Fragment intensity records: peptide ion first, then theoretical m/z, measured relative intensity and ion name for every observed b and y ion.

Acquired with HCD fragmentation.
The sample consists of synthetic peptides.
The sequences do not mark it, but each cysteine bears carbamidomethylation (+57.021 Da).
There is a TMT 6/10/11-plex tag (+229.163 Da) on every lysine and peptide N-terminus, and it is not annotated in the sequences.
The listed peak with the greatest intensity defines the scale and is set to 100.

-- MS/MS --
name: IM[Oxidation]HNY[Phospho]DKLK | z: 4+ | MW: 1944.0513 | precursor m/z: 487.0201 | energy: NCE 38
mz	abundance	Annotation
245.184	1	y2++
314.178	14	b3++
343.254	56	b1
371.199	17	b4++
376.276	74	y1
423.812	100	y3++
440.244	11	y6+++
481.326	96	y4++
485.930	31	y7+++
489.360	38	y2
490.290	44	b2
492.714	5	b5++
523.935	2	b8+++
534.942	3	y8+++
550.228	3	b6++
602.841	82	y5++
627.349	12	b3
659.862	95	y6++
728.392	6	y7++

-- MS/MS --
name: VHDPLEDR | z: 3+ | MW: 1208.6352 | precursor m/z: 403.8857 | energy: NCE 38
mz	abundance	Annotation
175.119	53	y1
233.652	70	b2++
290.146	33	y2
291.166	43	b3++
315.166	15	y5++
329.239	100	b1
339.692	4	b4++
419.188	40	y3
466.298	31	b2
532.273	47	y4
581.324	38	b3
629.325	60	y5
744.352	3	y6

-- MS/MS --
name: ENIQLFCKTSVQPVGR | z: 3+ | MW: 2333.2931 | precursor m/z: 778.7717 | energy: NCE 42
mz	abundance	Annotation
175.119	50	y1
232.140	19	y2
359.213	59	b1
428.262	60	y4
473.256	100	b2
556.320	15	y5
586.340	51	b3
600.867	3	y9++
655.389	10	y6
680.882	4	y10++
714.398	74	b4
742.421	18	y7
746.423	8	b8++
754.416	5	y11++
796.947	7	b9++
810.958	5	y12++
827.482	29	b5
840.463	15	b10++
843.468	21	y8
874.988	3	y13++
889.997	6	b11++
931.530	3	y14++
954.027	6	b12++
974.551	13	b6
1134.582	5	b7
1200.726	4	y9
1360.757	6	y10

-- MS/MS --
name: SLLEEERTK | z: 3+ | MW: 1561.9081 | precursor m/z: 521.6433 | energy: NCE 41
mz	abundance	Annotation
239.165	1	y2++
376.276	46	y1
381.737	100	y4++
430.286	73	b2
446.258	29	y5++
477.323	68	y2
510.780	6	y6++
543.370	60	b3
543.803	13	b7++
567.322	12	y7++
594.327	4	b8++
623.864	14	y8++
633.424	2	y3
672.413	66	b4
762.467	2	y4
801.456	34	b5
891.510	2	y5
930.498	9	b6
1020.552	4	y6
1133.636	2	y7

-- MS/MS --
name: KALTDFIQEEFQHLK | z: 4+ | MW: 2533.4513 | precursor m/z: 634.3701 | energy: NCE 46
mz	abundance	Annotation
294.218	3	b1++
313.713	5	y3++
329.736	4	b2++
376.276	33	y1
386.278	5	b3++
436.802	3	b4++
489.360	31	y2
494.316	100	b5++
567.850	44	b6++
587.428	3	b1
624.392	17	b7++
626.419	11	y3
658.465	2	b2
688.421	11	b8++
752.942	5	b9++
754.477	1	y4
771.549	2	b3
817.464	2	b10++
901.546	1	y5
987.624	8	b5
1134.692	4	b6
1247.776	2	b7

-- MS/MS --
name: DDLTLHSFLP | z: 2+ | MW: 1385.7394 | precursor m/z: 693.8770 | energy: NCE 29
mz	abundance	Annotation
116.071	2	y1
229.155	3	y2
460.224	2	b2
462.753	39	b6++
463.255	16	y4
506.269	88	b7++
579.803	83	b8++
636.345	100	b9++
674.356	4	b4
787.440	18	b5
924.499	4	b6
1011.531	1	b7

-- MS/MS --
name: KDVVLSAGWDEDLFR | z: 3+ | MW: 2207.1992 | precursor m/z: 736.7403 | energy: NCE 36
mz	abundance	Annotation
175.119	15	y1
294.218	2	b1++
322.187	3	y2
351.731	100	b2++
401.265	47	b3++
435.271	31	y3
450.800	49	b4++
507.342	32	b5++
550.298	6	y4
550.858	27	b6++
586.376	10	b7++
614.887	18	b8++
679.341	19	y5
702.455	6	b2
707.927	3	b9++
765.440	11	b10++
794.368	8	y6
801.523	4	b3
829.961	2	b11++
887.475	13	b12++
900.592	5	b4
944.017	1	b13++
980.447	4	y7
1013.676	3	b5
1037.469	12	y8
1108.506	7	y9
1195.538	13	y10
1228.767	1	b8
1308.622	7	y11
1407.690	2	y12
1506.759	2	y13

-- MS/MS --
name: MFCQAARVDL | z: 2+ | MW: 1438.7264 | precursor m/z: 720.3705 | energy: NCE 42
mz	abundance	Annotation
132.102	10	y1
247.129	14	y2
346.197	9	y3
361.211	100	b1
502.298	9	y4
508.279	61	b2
547.775	50	b7++
573.336	13	y5
644.373	17	y6
654.823	41	b9++
668.310	58	b3
772.431	10	y7
796.368	73	b4
867.405	46	b5
932.462	18	y8
938.443	28	b6
1079.530	39	y9